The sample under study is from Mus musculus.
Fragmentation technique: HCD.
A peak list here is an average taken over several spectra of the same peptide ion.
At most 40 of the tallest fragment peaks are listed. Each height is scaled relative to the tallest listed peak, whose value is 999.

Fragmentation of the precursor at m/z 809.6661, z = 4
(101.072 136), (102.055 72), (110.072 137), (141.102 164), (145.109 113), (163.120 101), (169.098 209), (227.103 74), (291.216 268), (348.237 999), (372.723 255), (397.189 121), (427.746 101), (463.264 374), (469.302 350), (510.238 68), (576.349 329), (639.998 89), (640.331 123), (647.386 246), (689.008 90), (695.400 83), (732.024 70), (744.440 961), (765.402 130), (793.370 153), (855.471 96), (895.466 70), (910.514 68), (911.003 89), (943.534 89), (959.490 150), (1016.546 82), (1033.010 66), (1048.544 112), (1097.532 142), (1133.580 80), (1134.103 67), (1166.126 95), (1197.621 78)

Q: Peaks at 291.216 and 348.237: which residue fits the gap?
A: The gap amounts to 57.021; the matching residue is glycine (G) at residue mass 57.021.

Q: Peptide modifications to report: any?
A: Yes. What should be reported: an iTRAQ 4-plex tag on the N-terminus, phosphorylation on S3, oxidation on M15 and an iTRAQ 4-plex tag on K25.

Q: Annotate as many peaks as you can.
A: y1 +K[+144.1021] (291.216), y2 +G (348.237), y3 +D (463.264), y4 +L (576.349), y5 +A (647.386), y6 +P (744.440), y6²⁺ (372.723), y8 +AQ (943.534), b5 (793.370), b5²⁺ (397.189), b7²⁺ +PE (510.238), b11²⁺ (765.402), b13²⁺ +PY (895.466), b14²⁺ +Q (959.490), b14³⁺ (639.998), b15²⁺ +M[+15.9949] (1033.010), b15³⁺ (689.008), b16²⁺ +E (1097.532), b16³⁺ (732.024), y7-NH3 (855.471), y7-H2O²⁺ (427.746), b3-H3PO4 (469.302), b5-H3PO4 (695.400), b16-H3PO4²⁺ (1048.544), b19-H3PO4²⁺ (1197.621), internal PA-CO (141.102), internal PA (169.098), internal PE (227.103), imm Q (101.072), imm E (102.055), cleaved tag (145.109), b14³⁺ 13C (640.331)

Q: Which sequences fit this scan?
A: [+144.1021]-RVS[+79.9663]PEPELQLRPYQM[+15.9949]EVAQPALDGK[+144.1021], very high, 99%

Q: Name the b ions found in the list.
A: b5, b7, b11, b13, b14, b15 and b16.